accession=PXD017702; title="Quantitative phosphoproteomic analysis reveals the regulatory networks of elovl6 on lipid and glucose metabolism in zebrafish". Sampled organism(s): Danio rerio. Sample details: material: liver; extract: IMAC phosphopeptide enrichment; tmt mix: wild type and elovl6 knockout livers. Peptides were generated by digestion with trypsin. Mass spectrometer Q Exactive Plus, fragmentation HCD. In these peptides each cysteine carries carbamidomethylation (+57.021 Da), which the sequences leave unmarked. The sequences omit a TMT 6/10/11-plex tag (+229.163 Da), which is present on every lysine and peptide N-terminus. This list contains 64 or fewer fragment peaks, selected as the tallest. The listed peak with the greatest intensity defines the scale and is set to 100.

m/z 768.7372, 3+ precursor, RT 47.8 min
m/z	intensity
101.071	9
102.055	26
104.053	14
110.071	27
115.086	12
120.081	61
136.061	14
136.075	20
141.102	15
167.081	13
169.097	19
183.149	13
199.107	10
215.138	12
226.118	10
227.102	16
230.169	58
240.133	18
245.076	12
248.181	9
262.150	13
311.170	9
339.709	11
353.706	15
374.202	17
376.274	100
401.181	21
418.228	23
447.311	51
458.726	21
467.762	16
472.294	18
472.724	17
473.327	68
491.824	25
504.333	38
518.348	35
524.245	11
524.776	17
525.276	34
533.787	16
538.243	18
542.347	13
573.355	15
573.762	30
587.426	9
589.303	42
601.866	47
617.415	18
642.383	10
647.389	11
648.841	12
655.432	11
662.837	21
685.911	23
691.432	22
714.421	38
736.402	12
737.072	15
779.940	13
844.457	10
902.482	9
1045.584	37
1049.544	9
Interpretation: LEPHEVDQFLNLS(ph)PK
Confidence in the match: 99%
Modifications: phosphorylation on S13
Chemical formula: C96[13C]8H165N22[15N]2O32P
Calculated mass: 2303.1968 Da
Error: -3.1 ppm
Share of listed intensity explained: 39%
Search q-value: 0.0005
Source protein: Cyclic AMP-responsive element-binding protein 3-like protein 2 (creb3l2, A1L224)
Species: Danio rerio
Order not fixed by the main ion series: L1-E2, P3-H4, L10-S13
Peaks accounted for:
101.071 → imm Q
102.055 → imm E
110.071 → imm H
120.081 → imm F
230.169 → tag ion
353.706 → b4^2+
376.274 → y1
418.228 → b5^2+
467.762 → b6^2+
472.294 → b2
473.327 → y2
525.276 → b7^2+
542.347 → y3-98
589.303 → b8^2+
655.432 → y4-98
662.837 → b9^2+
1049.544 → b7